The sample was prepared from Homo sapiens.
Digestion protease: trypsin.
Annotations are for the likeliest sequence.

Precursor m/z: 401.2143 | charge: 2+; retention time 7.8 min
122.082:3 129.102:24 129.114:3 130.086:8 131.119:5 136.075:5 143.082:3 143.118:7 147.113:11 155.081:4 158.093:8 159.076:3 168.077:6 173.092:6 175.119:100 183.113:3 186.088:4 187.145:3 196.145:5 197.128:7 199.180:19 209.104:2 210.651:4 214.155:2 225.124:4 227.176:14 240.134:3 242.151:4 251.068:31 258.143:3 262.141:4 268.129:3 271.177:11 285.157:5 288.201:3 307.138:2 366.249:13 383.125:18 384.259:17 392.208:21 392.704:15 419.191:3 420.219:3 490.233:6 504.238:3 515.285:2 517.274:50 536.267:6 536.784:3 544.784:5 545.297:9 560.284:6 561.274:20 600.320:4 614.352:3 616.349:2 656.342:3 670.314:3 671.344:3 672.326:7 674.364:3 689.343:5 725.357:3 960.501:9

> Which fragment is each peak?
175.12 y1, 517.27 y5, 392.21 p-H2O^2, 392.70 p-NH3^2, 158.09 a2, 168.08 b2-H2O, 285.16 b3, 186.09 b2, 420.22 y4, 129.11 Imm-R, 268.13 b3-NH3, 656.34 y7-NH3, 616.35 y6

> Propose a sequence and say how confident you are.
- QGVPSTGR (fairly high)